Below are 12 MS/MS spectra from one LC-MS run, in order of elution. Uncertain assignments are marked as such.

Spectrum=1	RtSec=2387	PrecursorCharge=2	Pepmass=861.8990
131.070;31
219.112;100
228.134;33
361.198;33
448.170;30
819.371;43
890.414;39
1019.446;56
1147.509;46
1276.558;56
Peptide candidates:
#1 FAVQEQEAENNTWR with an M+1 precursor [0.99]
Calculated mass: 1720.7805 Da
Fragment annotation: b2 = 219.112; y8 = 1019.446; y10 = 1276.558; y9 = 1147.509; y6 = 819.371; y7 = 890.414; y2 = 361.198; VQ internal = 228.134

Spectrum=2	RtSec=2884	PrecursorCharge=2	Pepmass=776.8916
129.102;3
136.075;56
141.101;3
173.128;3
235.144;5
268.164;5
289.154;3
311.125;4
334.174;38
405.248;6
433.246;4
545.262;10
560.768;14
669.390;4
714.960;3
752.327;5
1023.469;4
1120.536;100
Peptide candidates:
#1 IGYVPGLTNNEYGR [0.90]
Calculated mass: 1551.7682 Da
Fragment annotation: y10 = 1120.536; Y immonium = 136.075; b3 = 334.174; y10²⁺ = 560.768; a4 = 405.248; PGL internal = 268.164; y6 = 752.327; b4 = 433.246; y9 = 1023.469

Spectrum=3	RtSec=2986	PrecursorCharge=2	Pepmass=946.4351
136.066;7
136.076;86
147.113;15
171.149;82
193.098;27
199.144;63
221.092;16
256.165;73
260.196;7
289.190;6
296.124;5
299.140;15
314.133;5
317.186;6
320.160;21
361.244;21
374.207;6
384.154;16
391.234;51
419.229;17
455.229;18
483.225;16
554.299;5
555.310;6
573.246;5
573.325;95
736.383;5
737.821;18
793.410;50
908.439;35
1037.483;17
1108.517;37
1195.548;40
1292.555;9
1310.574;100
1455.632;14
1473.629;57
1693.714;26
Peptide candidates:
#1 VVGYYN[Deamidated]SAEDGYPDTLK [0.99]
Calculated mass: 1890.8523 Da
Fragment annotation: y12 = 1310.574; y5 = 573.325; Y immonium = 136.076; a2 = 171.149; b3 = 256.165; b2 = 199.144; y13 = 1473.629; a4 = 391.234; y7 = 793.410; y11 = 1195.548; y10 = 1108.517; y8 = 908.439; GY-CO internal = 193.098; y15 = 1693.714; VGY internal = 320.160; y3 = 361.244; y9 = 1037.483; b4 = 419.229; GY internal = 221.092; GYY internal = 384.154; VGYY internal = 483.225; y1 = 147.113; y13-H2O = 1455.632; y12-H2O = 1292.555; y2 = 260.196; y5-H2O = 555.310; y6 = 736.383; PDT-H2O internal = 296.124; PDT internal = 314.133

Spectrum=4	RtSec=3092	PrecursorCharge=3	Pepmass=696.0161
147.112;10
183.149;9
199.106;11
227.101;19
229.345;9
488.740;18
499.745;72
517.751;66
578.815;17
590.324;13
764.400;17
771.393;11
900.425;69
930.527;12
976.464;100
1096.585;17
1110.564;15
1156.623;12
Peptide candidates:
#1 KLLN[Deamidated]GDEEPLPDMNTGITK [0.80]
Fragment annotation: y9 = 976.464; b8 = 900.425; EP internal = 227.101; y9²⁺ = 488.740; y7 = 764.400; b10 = 1110.564; b7 = 771.393; EP-CO internal = 199.106; y1 = 147.112

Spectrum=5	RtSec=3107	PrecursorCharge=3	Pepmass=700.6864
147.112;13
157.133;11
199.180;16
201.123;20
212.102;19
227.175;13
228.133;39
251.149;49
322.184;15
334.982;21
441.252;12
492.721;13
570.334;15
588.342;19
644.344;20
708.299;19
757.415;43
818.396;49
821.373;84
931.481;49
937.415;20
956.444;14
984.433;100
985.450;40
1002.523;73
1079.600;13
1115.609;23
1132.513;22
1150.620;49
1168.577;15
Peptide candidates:
#1 GRDSEYLYLALDDDRLGK with an M+1 precursor [0.90]
Calculated mass: 2098.0331 Da
Fragment annotation: b8 = 984.433; b7 = 821.373; y9 = 1002.523; y8 = 931.481; y7 = 818.396; y10 = 1115.609; b6 = 708.299; y5 = 588.342; b10 = 1168.577; y5-H2O = 570.334; a8 = 956.444; y1 = 147.112; b8²⁺ = 492.721

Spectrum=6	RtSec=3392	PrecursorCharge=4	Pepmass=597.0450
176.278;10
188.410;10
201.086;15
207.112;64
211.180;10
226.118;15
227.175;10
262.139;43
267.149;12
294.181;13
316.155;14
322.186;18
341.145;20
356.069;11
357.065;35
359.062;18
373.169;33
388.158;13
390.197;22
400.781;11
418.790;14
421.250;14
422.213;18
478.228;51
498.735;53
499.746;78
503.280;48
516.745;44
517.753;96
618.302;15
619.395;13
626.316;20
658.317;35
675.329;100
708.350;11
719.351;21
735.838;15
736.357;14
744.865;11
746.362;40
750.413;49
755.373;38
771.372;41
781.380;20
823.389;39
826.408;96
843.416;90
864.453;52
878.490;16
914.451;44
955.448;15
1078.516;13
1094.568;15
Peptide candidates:
#1 SFKDPTFFLSHYAPAGDIQDK with an M+1 precursor [0.99]
Calculated mass: 2383.1485 Da
Fragment annotation: y6 = 675.329; y8 = 843.416; a2 = 207.112; b4 = 478.228; y4 = 503.280; y9 = 914.451; y2 = 262.139; b13²⁺ = 771.372; y7 = 746.362; b7 = 823.389; b6-H2O = 658.317; y3-NH3 = 373.169; y3 = 390.197; y14²⁺ = 781.380; PAGD internal = 341.145; y8²⁺ = 422.213; y5 = 618.302; PAG internal = 226.118; SHY internal = 388.158; b19³⁺ = 708.350

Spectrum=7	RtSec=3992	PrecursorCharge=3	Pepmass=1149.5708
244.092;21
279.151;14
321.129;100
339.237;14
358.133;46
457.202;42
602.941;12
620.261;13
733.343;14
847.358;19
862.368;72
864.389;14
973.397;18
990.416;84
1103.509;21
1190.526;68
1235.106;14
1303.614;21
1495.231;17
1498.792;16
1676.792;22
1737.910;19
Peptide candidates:
#1 NENVYIMIPLKEPLDGTSQLSIQGNDENASR with an M+1 precursor [0.90]
Calculated mass: 3444.6831 Da
Fragment annotation: y9 = 990.416; y8 = 862.368; y11 = 1190.526; b3 = 358.133; b4 = 457.202; y16 = 1676.792; y12 = 1303.614; b2 = 244.092; y10 = 1103.509; b7-NH3 = 847.358; y9-NH3 = 973.397; y27²⁺ = 1495.231; y23²⁺ = 1235.106; b7 = 864.389; b6 = 733.343; PLK internal = 339.237; b5 = 620.261

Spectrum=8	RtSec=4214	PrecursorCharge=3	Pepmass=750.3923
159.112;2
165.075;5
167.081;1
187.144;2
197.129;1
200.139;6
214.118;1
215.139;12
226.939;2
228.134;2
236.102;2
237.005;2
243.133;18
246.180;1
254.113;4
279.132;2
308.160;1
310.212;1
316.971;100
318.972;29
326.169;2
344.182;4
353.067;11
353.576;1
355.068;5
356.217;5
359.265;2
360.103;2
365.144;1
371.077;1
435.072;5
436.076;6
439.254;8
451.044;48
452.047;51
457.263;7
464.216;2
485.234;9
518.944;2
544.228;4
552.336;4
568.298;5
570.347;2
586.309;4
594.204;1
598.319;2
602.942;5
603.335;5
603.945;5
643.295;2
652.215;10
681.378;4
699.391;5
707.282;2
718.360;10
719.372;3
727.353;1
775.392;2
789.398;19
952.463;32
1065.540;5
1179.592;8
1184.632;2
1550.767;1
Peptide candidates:
#1 IELTIEPSSVNIYADEDLVK with an M+1 precursor [0.99]
Calculated mass: 2247.1522 Da
Fragment annotation: y8 = 952.463; y7 = 789.398; b2 = 243.133; a2 = 215.139; y6 = 718.360; PSSVN internal = 485.234; y10 = 1179.592; b4-H2O = 439.254; b4 = 457.263; y9 = 1065.540; y5 = 603.335; b3 = 356.217; b6 = 699.391; ELT internal = 344.182; y5-NH3 = 586.309; b6-H2O = 681.378; b5-H2O = 552.336; PSSVNI internal = 598.319; ELT-H2O internal = 326.169; y3 = 359.265; y14²⁺ = 775.392; DED internal = 360.103; b5 = 570.347; y2 = 246.180

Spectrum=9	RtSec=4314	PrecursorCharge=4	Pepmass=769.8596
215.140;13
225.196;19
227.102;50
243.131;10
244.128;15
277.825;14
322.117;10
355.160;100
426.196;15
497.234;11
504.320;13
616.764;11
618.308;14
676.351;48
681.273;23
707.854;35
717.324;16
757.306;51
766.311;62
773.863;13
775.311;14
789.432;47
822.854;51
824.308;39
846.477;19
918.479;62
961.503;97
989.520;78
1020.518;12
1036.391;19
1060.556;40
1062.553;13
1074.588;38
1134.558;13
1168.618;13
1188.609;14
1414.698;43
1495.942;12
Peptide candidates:
#1 RFSS[Phospho]EHPDPVETSIPEQAAEIAEELSK [0.50]
#2 RFS[Phospho]SEHPDPVETSIPEQAAEIAEELSK [0.35]
Positional isomers that this scan does not fully resolve.
Fragment annotation under the best match: PEQ internal = 355.160; y9 = 989.520; y8 = 918.479; b13-H2O²⁺ = 766.311; b14-H2O²⁺ = 822.854; PE internal = 227.102; y6 = 676.351; y7 = 789.432; y13 = 1414.698; y10 = 1060.556; b6 = 824.308; y13²⁺ = 707.854; b11²⁺ = 681.273; b8 = 1036.391; PEQA internal = 426.196; y11 = 1188.609; b13²⁺ = 775.311; b10²⁺ = 616.764; PEQAA internal = 497.234

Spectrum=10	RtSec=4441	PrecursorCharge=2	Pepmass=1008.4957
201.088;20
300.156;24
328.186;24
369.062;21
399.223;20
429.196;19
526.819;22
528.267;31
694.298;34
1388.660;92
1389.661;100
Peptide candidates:
#1 VDIAEVFDTYEEITDKK with an M+1 precursor [0.90]
Calculated mass: 2013.9783 Da
Fragment annotation: y11+i = 1389.661; y11 = 1388.660; b5 = 528.267; DIA internal = 300.156; b3 = 328.186; b4 = 399.223; AE internal = 201.088; DIAE internal = 429.196

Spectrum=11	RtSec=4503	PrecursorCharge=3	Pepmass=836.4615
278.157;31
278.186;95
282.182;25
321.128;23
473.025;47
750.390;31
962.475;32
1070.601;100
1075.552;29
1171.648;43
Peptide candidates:
#1 HMPLASIPDIFITPTPVVTISEK with an M+1 precursor [0.60]
Fragment annotation: y10 = 1070.601; y11 = 1171.648; b9 = 962.475; b7 = 750.390; b10 = 1075.552; PLA internal = 282.182

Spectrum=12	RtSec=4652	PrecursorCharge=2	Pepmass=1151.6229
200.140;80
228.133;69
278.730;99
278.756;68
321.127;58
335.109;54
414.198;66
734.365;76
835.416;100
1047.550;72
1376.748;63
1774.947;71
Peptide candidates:
#1 NLGEINTALNTLLVTSADSNLK with an M+1 precursor [0.90]
Calculated mass: 2300.2224 Da
Fragment annotation: y8 = 835.416; a2 = 200.140; y7 = 734.365; y10 = 1047.550; y17 = 1774.947; b2 = 228.133; b4 = 414.198

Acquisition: In terms of species, the sample is from Saccharomyces cerevisiae. The sample: strain: BY4741; material: cells; genotype: NAT3-protein A tagged; treatment: bait Nat3p (NatB); extract: IgG affinity purification of translating ribosomes (sel-TRAP). The proteins were cleaved with trypsin. MS instrument: Q Exactive | fragmentation: HCD.